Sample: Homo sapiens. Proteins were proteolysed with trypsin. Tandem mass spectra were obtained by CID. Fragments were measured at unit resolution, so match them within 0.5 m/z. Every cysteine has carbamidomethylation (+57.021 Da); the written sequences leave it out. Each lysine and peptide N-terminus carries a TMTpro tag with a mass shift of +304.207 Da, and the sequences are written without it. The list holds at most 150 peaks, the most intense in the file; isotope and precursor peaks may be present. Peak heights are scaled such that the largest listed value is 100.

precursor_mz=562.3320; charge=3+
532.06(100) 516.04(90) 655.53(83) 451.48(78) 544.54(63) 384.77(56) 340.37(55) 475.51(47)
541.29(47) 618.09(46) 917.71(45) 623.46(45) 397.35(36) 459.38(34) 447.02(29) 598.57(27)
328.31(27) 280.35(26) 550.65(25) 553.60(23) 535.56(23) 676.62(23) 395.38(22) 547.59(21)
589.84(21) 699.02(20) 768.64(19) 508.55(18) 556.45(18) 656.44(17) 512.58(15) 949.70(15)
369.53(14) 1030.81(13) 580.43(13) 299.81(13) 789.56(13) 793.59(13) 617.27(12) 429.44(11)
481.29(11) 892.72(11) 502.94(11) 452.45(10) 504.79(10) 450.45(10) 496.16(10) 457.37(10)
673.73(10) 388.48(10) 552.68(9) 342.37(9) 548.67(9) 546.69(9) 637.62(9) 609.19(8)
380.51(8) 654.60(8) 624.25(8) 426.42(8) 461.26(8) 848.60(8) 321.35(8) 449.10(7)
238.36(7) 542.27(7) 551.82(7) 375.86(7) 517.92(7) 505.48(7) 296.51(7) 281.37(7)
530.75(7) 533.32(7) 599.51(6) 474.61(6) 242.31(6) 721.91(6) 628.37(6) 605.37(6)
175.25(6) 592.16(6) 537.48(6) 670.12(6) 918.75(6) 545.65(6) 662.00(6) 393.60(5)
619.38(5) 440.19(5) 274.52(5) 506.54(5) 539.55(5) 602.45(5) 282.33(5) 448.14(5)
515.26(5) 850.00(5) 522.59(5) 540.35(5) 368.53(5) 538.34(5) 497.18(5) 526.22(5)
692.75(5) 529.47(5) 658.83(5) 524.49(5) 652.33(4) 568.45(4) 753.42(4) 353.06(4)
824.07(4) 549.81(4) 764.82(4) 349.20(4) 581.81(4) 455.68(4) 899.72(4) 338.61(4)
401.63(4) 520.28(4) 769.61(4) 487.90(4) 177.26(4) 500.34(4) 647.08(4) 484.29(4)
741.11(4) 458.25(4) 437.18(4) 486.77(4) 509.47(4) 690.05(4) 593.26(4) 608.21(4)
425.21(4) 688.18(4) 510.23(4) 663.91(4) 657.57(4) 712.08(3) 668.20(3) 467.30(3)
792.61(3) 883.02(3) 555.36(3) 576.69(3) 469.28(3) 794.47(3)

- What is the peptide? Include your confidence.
  ELELQIGM[+15.9949]K
Assignment confidence: 0.99

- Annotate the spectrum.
  451.48: y1; 598.57: y2; 299.81: y2++; 655.53: y3; 768.64: y4; 384.77: y4++; 547.59: b2; 676.62: b3; 789.56: b4; 395.38: b4++; 917.71: b5; 459.38: b5++; 1030.81: b6; 516.04: b6++; 544.54: b7++; 618.09: b8++; 450.45: b5-H2O++; 535.56: b7-H2O++; 609.19: b8-H2O++; 452.45: y1 iso1; 548.67: b2 iso1; 599.51: y2 iso1; 656.44: y3 iso1; 769.61: y4 iso1; 918.75: b5 iso1